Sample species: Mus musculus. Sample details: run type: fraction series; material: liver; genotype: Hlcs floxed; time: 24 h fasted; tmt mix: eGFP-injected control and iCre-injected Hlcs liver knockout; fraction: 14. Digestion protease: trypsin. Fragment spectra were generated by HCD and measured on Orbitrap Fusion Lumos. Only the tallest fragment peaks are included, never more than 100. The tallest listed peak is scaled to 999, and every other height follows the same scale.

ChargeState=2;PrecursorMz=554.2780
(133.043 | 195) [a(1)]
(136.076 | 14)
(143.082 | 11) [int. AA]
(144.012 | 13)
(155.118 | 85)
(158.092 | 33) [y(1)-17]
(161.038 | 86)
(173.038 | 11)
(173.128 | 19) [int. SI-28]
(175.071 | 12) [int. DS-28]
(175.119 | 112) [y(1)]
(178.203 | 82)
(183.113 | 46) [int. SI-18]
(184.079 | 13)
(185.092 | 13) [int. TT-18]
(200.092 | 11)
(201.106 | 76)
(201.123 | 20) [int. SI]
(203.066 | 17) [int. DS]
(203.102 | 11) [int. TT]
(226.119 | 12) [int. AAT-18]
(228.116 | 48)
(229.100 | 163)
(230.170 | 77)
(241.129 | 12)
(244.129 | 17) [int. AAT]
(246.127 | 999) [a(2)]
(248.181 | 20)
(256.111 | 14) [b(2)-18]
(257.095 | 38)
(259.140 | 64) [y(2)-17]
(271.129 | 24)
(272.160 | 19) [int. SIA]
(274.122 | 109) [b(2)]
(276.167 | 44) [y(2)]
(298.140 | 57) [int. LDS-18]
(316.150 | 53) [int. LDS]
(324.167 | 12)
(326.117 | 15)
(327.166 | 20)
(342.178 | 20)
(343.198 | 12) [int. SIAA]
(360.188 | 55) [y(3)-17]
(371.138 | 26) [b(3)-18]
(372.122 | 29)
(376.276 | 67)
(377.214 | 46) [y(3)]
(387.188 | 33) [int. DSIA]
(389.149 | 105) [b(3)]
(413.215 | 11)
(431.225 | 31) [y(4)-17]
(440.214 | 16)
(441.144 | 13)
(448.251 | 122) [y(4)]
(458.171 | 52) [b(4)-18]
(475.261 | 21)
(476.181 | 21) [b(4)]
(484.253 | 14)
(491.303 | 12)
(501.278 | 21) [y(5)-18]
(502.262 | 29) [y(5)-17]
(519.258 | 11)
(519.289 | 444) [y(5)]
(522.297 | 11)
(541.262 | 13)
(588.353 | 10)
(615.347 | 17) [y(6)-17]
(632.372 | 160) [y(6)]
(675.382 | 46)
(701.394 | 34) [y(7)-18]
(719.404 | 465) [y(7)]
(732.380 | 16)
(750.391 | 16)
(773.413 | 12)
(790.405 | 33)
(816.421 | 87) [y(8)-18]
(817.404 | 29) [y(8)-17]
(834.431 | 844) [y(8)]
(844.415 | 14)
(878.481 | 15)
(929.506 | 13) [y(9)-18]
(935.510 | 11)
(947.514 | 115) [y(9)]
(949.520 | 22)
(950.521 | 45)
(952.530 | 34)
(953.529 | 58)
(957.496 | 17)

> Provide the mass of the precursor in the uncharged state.
1106.541 Da, obtained as 2 × (m/z − 1.00728).

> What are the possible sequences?
C[+57.0215]LDSIAATTR (confidence 99%)

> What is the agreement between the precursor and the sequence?
By calculation the m/z is 554.2768, which means an error of +2.2 ppm.

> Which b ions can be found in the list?
b2, b3 and b4.

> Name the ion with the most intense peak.
The signal at m/z 246.127 is annotated a(2): the first 2 residues (CL), charge 1+, minus CO.

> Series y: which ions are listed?
y1, y2, y3, y4, y5, y6, y7, y8 and y9.